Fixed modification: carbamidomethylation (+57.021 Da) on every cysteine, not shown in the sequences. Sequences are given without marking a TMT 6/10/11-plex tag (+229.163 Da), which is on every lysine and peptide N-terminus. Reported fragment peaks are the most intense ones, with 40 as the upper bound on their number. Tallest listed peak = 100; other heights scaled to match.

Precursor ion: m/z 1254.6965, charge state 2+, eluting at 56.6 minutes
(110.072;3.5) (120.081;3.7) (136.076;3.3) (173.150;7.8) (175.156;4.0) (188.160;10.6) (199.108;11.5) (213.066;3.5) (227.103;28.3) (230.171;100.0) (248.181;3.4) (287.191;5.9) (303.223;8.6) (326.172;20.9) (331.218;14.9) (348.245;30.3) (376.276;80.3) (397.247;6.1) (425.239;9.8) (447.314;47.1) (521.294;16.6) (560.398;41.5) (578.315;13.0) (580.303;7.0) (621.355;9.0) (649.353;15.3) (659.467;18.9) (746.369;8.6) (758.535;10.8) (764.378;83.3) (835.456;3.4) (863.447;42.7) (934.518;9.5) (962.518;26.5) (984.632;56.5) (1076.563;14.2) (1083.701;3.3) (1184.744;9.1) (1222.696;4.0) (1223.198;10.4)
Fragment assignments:
230.171,intact tag
764.378,b5
376.276,y1
984.632,y7
447.314,y2
863.447,b6
560.398,y3
227.103,int PE
962.518,b7
326.172,int VPE
659.467,y4
521.294,b2
649.353,b4
331.218,b1
1076.563,b8
578.315,b3
199.108,int PE-28
758.535,y5
1223.198,parent-64(2+)+i
425.239,int VPEV
934.518,a7
1184.744,y9
621.355,a4
746.369,b5-18
303.223,a1
1222.696,parent-64(2+)
835.456,a6
1083.701,y8
First choice: TW[Trp->Kynurenin]GADVVNM[Oxidation]TTVPEVVLAK (90%)
Modified residues: oxidation to kynurenine on W2 and oxidation on M9 | Elemental formula: C106[13C]8H188N24[15N]2O34S | Monoisotopic mass: 2507.3711 Da | Matched intensity: 89% | From protein: S-methyl-5'-thioadenosine phosphorylase (Mtap, Q9CQ65) | Position in protein: 188-206 | Protein's organism: Mus musculus | Order not fixed by the main ion series: M9-T10, P13-E14

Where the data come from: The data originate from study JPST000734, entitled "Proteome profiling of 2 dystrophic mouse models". The sample under study is from Mus musculus. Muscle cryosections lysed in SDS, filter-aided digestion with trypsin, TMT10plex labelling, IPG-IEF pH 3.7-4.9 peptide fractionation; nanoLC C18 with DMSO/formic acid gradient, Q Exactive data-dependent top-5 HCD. Sample conditions: strain: C57BL/6 background; material: tibialis anterior muscle; health: mixed: healthy and Duchenne muscular dystrophy models; time: 16 weeks of age; multiplexed genotypes: wild type, mdx, mdx52 (3 mice each); fraction: IEF fraction 37. Protein digestion was performed with trypsin. Run on Q Exactive, fragmented with HCD.